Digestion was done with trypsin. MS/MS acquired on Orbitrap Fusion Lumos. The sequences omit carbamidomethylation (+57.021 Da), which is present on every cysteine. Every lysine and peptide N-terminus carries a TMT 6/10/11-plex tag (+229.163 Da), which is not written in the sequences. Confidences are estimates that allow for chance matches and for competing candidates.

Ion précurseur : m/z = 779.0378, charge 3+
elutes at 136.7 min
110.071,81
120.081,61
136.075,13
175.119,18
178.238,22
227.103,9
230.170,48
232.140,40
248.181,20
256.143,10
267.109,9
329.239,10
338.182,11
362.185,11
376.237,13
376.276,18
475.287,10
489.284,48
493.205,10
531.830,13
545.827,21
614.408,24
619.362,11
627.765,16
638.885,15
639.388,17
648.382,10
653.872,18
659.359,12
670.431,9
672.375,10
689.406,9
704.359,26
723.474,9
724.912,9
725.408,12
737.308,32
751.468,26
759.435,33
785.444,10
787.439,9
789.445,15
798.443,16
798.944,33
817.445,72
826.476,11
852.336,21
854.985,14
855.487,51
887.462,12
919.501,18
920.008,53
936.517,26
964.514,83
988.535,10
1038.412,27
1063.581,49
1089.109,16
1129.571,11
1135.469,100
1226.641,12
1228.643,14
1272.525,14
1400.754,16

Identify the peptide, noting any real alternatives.
LNCSLFVHPWDMQMDGR - high

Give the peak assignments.
110.07 = imm H, 120.08 = imm F, 175.12 = y1, 230.17 = cleaved tag, 232.14 = y2, 627.77 = y10-H2O 2+, 704.36 = b4, 737.31 = y6, 789.45 = a5, 817.45 = b5, 852.34 = y7, 936.52 = a6, 964.51 = b6, 1038.41 = y8, 1063.58 = b7, 1135.47 = y9, 1272.53 = y10

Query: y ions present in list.
y1, y2, y6, y7, y8, y9 and y10.

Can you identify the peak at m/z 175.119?
m/z 175.119 is due to y1, that is, the last residue (R), charge 1+.

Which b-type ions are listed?
b4, b5, b6 and b7.

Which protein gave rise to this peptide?
2-amino-3-carboxymuconate-6-semialdehyde decarboxylase (ACMSD, A0ABI7Y5Y0), residues 167 to 183.